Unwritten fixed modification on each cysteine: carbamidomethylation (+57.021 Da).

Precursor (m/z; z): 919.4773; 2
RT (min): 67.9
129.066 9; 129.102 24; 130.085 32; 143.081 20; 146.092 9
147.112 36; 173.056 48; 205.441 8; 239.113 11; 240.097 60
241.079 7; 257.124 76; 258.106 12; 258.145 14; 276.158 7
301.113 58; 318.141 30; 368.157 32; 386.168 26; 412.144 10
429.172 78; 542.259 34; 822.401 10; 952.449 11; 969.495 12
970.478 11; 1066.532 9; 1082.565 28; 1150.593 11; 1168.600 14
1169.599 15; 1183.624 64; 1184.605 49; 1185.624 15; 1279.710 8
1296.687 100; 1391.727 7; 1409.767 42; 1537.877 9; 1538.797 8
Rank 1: (carb)-EQQILTLFRENFEK
Posterior probability: 99%
Alternatives: none in contention
Mods: carbamylation on the N-terminus; Molecular formula: C82H128N22O26; Calculated monoisotopic mass: 1836.9370 Da; Bond coverage: 10 of 13; Order not shown by the fragments: R9-F12
Matched peaks: y1 at 147.112 | y2 at 276.158 | y6 at 822.401 | y7 at 969.495 | y8 at 1082.565 | y9 at 1183.624 | y10 at 1296.687 | y11 at 1409.767 | b1 at 173.056 | b2 at 301.113 | b3 at 429.172 | b4 at 542.259 | y1-H2O at 129.102 | y1-NH3 at 130.085 | y2-H2O at 258.145 | y7-NH3 at 952.449 | b3-NH3 at 412.144 | internal QQ at 257.124

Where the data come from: Origin (species): Homo sapiens. The digest was prepared with trypsin. Fragment ions were generated by HCD.